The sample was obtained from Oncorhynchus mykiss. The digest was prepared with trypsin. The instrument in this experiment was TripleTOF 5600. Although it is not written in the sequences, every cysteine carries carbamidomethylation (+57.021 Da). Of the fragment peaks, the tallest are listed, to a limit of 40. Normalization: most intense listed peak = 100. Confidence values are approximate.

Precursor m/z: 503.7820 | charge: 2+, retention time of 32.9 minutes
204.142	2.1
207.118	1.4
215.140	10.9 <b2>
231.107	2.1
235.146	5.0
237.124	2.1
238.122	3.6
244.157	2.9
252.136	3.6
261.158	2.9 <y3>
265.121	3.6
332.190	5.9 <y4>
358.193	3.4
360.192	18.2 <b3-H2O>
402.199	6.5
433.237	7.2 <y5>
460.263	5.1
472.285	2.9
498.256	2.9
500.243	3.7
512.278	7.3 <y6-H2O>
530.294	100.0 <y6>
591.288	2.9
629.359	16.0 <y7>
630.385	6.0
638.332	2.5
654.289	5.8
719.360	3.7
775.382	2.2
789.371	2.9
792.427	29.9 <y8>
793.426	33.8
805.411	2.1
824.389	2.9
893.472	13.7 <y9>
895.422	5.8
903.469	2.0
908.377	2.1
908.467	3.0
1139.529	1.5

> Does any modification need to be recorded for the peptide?
Negative.

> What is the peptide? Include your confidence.
ITYVPTAGGK
Match probability: 0.99

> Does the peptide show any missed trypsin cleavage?
No missed sites.

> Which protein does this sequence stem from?
Collagen alpha-1(XII) chain (GSONMT00009192001, A0A060XAB2), residues 1792 to 1801; number of other genes with the same peptide: 9.

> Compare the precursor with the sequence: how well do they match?
The calculated m/z comes out at 503.7820, for an error of 0.0 ppm.